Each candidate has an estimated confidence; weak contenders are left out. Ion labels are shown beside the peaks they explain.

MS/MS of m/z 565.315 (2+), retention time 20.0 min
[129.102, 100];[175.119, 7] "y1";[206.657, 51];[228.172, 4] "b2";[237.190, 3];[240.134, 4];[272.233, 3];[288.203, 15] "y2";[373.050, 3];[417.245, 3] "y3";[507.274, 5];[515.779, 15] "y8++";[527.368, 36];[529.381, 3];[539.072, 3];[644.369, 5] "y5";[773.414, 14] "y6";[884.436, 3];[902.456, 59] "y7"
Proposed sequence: VKEENLELR, near certain, 99%
Molecular formula: C48H84N14O17; Calculated mass: 1128.6139 Da; Explained intensity: 37%; Backbone bonds with an ion: 7 of 8; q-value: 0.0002; Measured neutral mass: 1128.615 Da; Order not fixed by the main ion series: N5-L6

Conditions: The analysed material came from Pyrococcus furiosus. Sample conditions: strain: HisOnly; material: His-tag affinity eluate from cell lysate; genotype: plasmid expressing 6xHis-tag only; treatment: pulldown bait: His-tag only (control); time: 12 hours growth; medium: half-strength SME with yeast extract, peptone, pyruvate; setting: 95 °C, anaerobic. Proteins were cut into peptides with trypsin. Instrument of acquisition: Q Exactive HF.